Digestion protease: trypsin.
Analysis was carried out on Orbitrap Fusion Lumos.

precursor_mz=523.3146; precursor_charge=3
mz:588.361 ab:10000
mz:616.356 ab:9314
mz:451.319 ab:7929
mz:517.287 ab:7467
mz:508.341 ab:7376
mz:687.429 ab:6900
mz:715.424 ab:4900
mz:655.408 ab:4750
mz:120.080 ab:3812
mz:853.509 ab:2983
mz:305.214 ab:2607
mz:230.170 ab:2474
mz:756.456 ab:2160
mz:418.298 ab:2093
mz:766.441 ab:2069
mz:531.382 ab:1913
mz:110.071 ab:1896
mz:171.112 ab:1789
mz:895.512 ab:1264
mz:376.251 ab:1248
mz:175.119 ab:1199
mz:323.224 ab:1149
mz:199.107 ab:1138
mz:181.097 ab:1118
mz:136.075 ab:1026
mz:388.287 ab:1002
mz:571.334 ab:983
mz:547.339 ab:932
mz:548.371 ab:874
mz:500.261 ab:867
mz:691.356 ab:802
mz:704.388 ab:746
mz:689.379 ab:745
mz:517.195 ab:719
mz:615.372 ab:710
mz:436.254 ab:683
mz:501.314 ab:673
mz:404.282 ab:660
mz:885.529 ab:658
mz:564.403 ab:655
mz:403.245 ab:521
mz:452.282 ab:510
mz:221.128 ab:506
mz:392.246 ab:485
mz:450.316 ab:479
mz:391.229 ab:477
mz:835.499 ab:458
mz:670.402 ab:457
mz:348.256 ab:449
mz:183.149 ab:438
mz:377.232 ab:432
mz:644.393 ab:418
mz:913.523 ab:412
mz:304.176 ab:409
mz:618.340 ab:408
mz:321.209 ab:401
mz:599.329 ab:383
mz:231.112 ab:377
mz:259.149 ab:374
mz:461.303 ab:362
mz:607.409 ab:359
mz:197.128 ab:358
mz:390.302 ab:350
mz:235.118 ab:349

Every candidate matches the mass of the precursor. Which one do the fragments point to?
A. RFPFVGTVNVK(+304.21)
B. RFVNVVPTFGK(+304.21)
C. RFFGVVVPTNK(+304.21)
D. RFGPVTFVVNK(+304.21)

The answer is B. Ion types: b and y; matched: 3 for A, 12 for B, 3 for C and 2 for D.

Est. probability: 0.99
Ion assignments:
- 451.319: y1
- 508.341: y2
- 655.408: y3
- 756.456: y4
- 853.509: y5
- 304.176: b2
- 403.245: b3
- 517.287: b4
- 259.149: b4(2+)
- 616.356: b5
- 715.424: b6
- 913.523: b8
- 835.499: y5-H2O
- 500.261: b4-NH3
- 599.329: b5-NH3
- 895.512: b8-H2O
- 588.361: a5
- 687.429: a6
- 885.529: a8
- 171.112: internal PT-CO
- 181.097: internal PT-H2O
- 197.128: internal VP
- 199.107: internal PT
- 120.080: F immonium
- 305.214: whole tag